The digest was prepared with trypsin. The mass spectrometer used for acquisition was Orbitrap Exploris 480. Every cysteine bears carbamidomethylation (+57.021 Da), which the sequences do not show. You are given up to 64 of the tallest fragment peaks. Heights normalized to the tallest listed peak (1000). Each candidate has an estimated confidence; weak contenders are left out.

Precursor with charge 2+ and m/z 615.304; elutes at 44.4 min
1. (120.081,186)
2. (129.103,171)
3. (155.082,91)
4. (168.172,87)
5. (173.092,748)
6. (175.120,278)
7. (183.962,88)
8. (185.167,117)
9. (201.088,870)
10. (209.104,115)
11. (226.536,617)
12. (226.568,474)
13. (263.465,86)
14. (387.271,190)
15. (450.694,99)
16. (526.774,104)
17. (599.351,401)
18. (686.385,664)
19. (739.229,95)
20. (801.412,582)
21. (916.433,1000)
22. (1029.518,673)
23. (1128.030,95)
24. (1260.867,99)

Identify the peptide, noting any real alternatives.
AEIDDSPDVLR (near certain)

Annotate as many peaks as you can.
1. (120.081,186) [?]
2. (129.103,171) [?]
3. (155.082,91) [?]
4. (168.172,87) [?]
5. (173.092,748) [a2]
6. (175.120,278) [y1]
7. (183.962,88) [?]
8. (185.167,117) [?]
9. (201.088,870) [b2]
10. (209.104,115) [?]
11. (226.536,617) [?]
12. (226.568,474) [?]
13. (263.465,86) [?]
14. (387.271,190) [y3]
15. (450.694,99) [?]
16. (526.774,104) [?]
17. (599.351,401) [y5]
18. (686.385,664) [y6]
19. (739.229,95) [?]
20. (801.412,582) [y7]
21. (916.433,1000) [y8]
22. (1029.518,673) [y9]
23. (1128.030,95) [?]
24. (1260.867,99) [?]

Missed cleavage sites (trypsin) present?
No site was missed.

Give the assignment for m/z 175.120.
m/z 175.120 corresponds to y1, i.e. the last residue (R), charge 1+.

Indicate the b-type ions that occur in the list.
b2.